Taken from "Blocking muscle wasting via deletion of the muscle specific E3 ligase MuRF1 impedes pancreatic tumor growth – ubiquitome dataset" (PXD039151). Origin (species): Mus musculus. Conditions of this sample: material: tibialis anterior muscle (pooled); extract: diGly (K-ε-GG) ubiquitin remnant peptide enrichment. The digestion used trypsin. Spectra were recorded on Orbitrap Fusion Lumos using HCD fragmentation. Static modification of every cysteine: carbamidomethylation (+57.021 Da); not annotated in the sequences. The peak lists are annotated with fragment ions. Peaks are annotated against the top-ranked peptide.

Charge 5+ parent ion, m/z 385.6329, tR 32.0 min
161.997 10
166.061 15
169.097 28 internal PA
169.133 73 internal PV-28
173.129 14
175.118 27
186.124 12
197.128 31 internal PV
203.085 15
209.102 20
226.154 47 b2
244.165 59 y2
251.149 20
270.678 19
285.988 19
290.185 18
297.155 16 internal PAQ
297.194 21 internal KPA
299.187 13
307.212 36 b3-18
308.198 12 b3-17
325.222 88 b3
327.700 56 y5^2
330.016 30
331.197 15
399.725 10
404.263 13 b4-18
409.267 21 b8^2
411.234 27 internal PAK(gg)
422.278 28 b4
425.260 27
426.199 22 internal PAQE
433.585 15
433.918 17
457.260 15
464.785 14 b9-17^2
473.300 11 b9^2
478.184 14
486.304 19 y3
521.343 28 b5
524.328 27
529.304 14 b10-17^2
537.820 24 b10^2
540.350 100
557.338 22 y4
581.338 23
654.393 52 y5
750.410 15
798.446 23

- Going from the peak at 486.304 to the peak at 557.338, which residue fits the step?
  Observed difference: 71.034. Matching residue: alanine (A). Residue mass: 71.037.

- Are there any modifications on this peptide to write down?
  Yes, it bears a diglycine remnant of ubiquitin on K15.

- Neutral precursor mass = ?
  1923.128 Da, from (m/z − 1.00728) × 5.

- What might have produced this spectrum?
  KPVPVKPAQEPVPAK(gg)PK
How sure: 99%

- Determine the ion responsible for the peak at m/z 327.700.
  For m/z 327.700, the assignment is y5^2: the last 5 residues (PAKPK), charge 2+.

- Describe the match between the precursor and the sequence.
  With a calculated m/z of 385.6334, the error comes to -1.3 ppm.